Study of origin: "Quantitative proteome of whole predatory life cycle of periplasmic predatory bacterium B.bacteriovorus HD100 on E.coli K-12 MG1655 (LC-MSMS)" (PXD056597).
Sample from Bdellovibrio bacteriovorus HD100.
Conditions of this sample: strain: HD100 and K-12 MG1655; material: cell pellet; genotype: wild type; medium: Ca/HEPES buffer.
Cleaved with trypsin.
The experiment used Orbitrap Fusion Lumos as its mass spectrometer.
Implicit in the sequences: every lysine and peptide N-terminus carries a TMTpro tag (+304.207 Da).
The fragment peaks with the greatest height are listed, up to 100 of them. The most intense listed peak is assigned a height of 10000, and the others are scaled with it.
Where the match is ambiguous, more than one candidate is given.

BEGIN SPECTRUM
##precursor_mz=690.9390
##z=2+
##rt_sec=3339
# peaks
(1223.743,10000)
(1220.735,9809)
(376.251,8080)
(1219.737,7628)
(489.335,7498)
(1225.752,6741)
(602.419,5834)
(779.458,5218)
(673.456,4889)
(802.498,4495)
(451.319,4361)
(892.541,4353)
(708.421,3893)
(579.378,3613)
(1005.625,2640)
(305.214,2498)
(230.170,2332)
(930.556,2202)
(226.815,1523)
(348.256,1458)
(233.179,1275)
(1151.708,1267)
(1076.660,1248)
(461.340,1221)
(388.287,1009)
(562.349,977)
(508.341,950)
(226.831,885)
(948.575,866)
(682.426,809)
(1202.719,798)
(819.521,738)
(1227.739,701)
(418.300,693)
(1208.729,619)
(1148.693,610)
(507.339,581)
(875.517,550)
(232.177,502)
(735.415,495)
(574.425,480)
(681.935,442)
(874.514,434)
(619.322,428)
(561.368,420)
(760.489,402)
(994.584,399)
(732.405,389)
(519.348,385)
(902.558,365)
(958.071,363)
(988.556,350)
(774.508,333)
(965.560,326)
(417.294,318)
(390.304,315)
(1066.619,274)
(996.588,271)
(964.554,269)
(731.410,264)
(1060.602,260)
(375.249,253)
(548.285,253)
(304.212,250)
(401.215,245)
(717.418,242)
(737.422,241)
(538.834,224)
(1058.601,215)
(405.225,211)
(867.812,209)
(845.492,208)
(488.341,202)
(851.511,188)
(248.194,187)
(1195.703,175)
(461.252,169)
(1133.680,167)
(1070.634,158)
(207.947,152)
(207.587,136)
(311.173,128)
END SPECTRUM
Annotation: 305.21: tag ion, 348.26: a1, 376.25: b1, 451.32: y1, 461.34: a2, 489.34: b2, 561.37: y2-H2O, 562.35: y2-NH3, 574.43: a3, 579.38: y2, 602.42: b3, 673.46: b4, 681.94: precursor-H2O^2, 682.43: precursor-NH3^2, 708.42: y3, 774.51: a5, 779.46: y4, 802.50: b5, 875.52: y5-NH3, 892.54: y5, 902.56: a6, 930.56: b6, 1005.63: y6
Putative IDs: {"AILAEQK": "about even", "ALLAEQK": "about even"}
Observed mass: 1379.863 Da